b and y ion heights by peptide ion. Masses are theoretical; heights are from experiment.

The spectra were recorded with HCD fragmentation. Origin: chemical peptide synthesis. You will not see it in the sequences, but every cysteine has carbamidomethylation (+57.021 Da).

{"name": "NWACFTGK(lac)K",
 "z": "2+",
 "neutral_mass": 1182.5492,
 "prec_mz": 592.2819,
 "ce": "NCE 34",
 "moz": [147.113, 301.130, 347.229, 372.167, 404.250, 505.298, 652.366],
 "int": [0.24, 1.00, 0.49, 0.52, 0.84, 0.94, 0.92],
 "ann": ["y1", "b2", "y2", "b3", "y3", "y4", "y5"]}

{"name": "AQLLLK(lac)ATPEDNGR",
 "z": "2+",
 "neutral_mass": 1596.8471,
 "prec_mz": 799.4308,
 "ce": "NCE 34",
 "moz": [175.119, 200.103, 232.140, 313.187, 346.183, 426.271, 461.210, 539.355, 590.253, 687.306, 739.471, 788.353, 810.508, 859.390, 911.556, 1059.506, 1172.591, 1285.675, 1398.759],
 "int": [0.09, 0.75, 0.04, 0.80, 0.35, 0.24, 0.11, 0.05, 0.02, 0.70, 0.02, 0.51, 0.01, 1.00, 0.01, 0.88, 0.73, 0.31, 0.16],
 "ann": ["y1", "b2", "y2", "b3", "y3", "b4", "y4", "b5", "y5", "y6", "b6", "y7", "b7", "y8", "b8", "y9", "y10", "y11", "y12"]}

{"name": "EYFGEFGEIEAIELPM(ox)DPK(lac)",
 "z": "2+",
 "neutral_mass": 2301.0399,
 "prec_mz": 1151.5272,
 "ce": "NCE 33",
 "moz": [293.113, 440.182, 497.203, 626.246, 675.302, 788.386, 917.428, 1030.513, 1072.462, 1101.550, 1230.592, 1343.676, 1529.740, 1676.809],
 "int": [1.00, 0.29, 0.27, 0.25, 0.73, 0.22, 0.57, 0.48, 0.19, 0.31, 0.84, 0.47, 0.50, 0.35],
 "ann": ["b2", "b3", "b4", "b5", "y5", "y6", "y7", "y8", "b9", "y9", "y10", "y11", "y13", "y14"]}

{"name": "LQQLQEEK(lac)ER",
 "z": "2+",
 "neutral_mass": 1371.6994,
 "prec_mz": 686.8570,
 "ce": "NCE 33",
 "moz": [175.119, 242.150, 304.162, 370.208, 504.278, 566.286, 633.320, 762.363, 890.421, 1003.505, 1069.552, 1131.564, 1198.595],
 "int": [0.89, 0.81, 0.22, 0.16, 0.30, 0.09, 0.42, 0.90, 1.00, 0.87, 0.06, 0.79, 0.12],
 "ann": ["y1", "b2", "y2", "b3", "y3", "y8++", "y4", "y5", "y6", "y7", "b8", "y8", "b9"]}